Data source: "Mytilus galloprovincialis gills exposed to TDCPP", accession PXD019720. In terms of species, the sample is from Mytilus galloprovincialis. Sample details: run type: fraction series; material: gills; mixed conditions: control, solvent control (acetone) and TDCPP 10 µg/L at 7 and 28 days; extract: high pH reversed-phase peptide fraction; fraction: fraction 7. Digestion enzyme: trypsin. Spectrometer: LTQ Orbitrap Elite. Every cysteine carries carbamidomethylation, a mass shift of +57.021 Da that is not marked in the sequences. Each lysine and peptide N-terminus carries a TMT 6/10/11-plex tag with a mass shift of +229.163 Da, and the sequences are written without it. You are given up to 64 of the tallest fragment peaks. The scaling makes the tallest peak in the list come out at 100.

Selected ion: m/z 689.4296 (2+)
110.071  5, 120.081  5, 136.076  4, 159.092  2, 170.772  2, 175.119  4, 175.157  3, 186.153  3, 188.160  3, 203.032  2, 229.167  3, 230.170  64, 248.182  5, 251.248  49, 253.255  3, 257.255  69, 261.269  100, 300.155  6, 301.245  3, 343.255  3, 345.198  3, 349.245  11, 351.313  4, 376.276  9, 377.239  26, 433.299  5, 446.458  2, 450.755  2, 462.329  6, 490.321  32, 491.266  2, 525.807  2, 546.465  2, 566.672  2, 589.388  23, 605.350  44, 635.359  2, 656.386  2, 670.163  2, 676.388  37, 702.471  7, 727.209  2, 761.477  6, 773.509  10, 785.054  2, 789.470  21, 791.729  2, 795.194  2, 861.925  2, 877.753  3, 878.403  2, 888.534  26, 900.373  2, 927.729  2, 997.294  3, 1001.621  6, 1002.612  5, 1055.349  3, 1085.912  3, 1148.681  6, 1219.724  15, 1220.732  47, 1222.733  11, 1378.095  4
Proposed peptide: FIDAIVGGK - 99%
Modifications: only the fixed ones
Elemental formula: C59[13C]8H110N12[15N]2O16
Theoretical neutral mass: 1376.8433 Da
Explained intensity: 46%
From protein: MYND-type domain-containing protein (MGAL_10B064000, A0A8B6CW59)
Protein positions: 16-24
Measured neutral mass: 1376.845 Da
Order taken from the database: none
Assigned peaks:
  120.08 immonium F
  230.17 whole tag
  300.16 IDA internal
  349.25 a1
  376.28 y1
  377.24 b1
  433.30 y2
  462.33 a2
  490.32 b2
  589.39 y4
  605.35 b3
  676.39 b4
  702.47 y5
  761.48 a5
  773.51 y6
  789.47 b5
  888.53 b6
  1001.62 y8